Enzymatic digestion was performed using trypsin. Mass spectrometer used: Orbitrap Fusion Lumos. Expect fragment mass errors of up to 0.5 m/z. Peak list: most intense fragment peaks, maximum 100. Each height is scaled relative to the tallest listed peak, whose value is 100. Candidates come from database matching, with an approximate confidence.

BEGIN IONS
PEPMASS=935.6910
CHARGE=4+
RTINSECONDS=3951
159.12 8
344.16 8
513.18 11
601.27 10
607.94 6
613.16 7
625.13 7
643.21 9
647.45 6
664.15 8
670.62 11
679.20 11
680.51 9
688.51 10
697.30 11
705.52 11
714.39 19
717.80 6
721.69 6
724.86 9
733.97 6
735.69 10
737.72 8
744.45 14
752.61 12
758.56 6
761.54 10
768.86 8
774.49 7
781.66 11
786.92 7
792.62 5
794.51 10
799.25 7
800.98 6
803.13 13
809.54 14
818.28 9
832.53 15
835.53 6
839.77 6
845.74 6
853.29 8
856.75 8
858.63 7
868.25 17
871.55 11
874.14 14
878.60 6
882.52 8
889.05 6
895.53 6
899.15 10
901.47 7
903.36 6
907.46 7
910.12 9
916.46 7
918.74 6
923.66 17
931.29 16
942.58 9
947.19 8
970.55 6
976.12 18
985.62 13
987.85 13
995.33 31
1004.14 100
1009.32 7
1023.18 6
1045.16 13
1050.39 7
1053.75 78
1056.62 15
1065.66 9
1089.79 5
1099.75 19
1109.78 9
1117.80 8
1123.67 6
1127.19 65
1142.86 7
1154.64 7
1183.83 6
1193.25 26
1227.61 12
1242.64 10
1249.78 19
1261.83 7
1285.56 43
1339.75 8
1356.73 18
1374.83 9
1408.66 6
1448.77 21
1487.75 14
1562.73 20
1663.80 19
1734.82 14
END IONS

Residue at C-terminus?
The residue is leucine or isoleucine (L/I).

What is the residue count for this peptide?
Residue count: 32.

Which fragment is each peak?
{"1004.14": "y18²⁺", "1053.75": "y19²⁺", "1127.19": "y20²⁺", "1285.56": "y11", "1448.77": "y12", "1562.73": "y13", "1249.78": "y22²⁺", "714.39": "b6", "1663.80": "y14", "1356.73": "b11", "1056.62": "b9", "832.53": "y14²⁺", "809.54": "b7-H2O", "1734.82": "y15", "744.45": "b12²⁺", "1487.75": "b12", "679.20": "b11²⁺", "871.55": "y7", "513.18": "y4", "1242.64": "b10", "601.27": "b5", "942.58": "b8", "724.86": "y12²⁺", "818.28": "b13²⁺", "159.12": "W immonium", "1339.75": "b11-NH3", "1089.79": "b19²⁺"}

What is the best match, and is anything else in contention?
ITKEEILDNWNMFVGSQATNYGEDLTKEHDEL
Probability correct: 99%
Runners-up: none in contention

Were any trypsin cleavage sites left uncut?
2 in total, after K3 and K27.

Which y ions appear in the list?
y4, y7, y11, y12, y13, y14, y15, y18, y19, y20 and y22.